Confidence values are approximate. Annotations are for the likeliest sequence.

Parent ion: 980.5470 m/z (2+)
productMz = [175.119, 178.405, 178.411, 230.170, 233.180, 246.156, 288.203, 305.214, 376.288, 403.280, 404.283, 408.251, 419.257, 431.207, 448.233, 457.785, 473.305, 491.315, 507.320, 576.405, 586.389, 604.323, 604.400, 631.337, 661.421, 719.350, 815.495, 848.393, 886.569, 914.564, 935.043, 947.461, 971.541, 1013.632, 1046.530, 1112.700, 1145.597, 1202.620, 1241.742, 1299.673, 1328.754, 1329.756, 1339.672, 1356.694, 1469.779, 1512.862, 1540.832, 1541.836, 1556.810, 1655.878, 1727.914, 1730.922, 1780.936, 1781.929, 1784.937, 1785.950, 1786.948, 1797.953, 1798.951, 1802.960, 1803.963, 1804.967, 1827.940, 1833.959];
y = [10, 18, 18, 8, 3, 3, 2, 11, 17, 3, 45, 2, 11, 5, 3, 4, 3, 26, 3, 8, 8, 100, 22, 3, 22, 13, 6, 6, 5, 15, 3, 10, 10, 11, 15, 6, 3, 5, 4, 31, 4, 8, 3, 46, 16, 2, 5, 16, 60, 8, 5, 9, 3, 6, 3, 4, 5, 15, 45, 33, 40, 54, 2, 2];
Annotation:
mz,ion
175.119,y1 +R
288.203,y2 +I
448.233,y3 +C[Carbamidomethyl]
604.323,y5 +GV
719.350,y6 +D
848.393,y7 +E
947.461,y8 +V
1046.530,y9 +V
1145.597,y10 +V
1202.620,y11 +G
1299.673,y12 +P
1356.694,y13 +G
1469.779,y14 +L
1556.810,y15 +S
404.283,b1 +[TMTpro]-V
491.315,b2 +S
604.400,b3 +L
661.421,b4 +G
815.495,b6 +PG
914.564,b7 +V
1013.632,b8 +V
1112.700,b9 +V
1241.742,b10 +E
1512.862,b13 +DGV
431.207,y3-17
1339.672,y13-17
473.305,b2-18
586.389,b3-18
376.288,a1
576.405,a3
886.569,a7
971.541,precursor-18^2+
305.214,whole tag
Candidate sequences:
1) [TMTpro]-VSLGPGVVVEDGVC[Carbamidomethyl]IR (0.99)
Mods: a TMTpro tag on the N-terminus and carbamidomethylation on C14; Monoisotopic mass: 1959.0784 Da; Mass error: +0.5 ppm; Share of listed intensity explained: 61%; Backbone bonds with an ion: 14 of 15; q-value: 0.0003; Protein match: Mannose-1-phosphate guanylyltransferase catalytic subunit beta (GMPPB, Q9Y5P6); Species: Homo sapiens; Neutral mass: 1959.079 Da; Specificity: one end was not made by the enzyme; Order not fixed by the main ion series: G12-V13

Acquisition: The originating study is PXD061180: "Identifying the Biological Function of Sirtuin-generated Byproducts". The material is from Homo sapiens. Recorded for this sample: strain: HCT116; material: cell lysate; extract: soluble fraction after 48-58 °C heat gradient; multiplexed treatments: water control, O-acetyl-ADP-ribose, ADP-ribose, nicotinamide, NAD, AMP (1 mM each). The digesting enzyme was trypsin. Instrument: Orbitrap Fusion Lumos; fragmentation: HCD.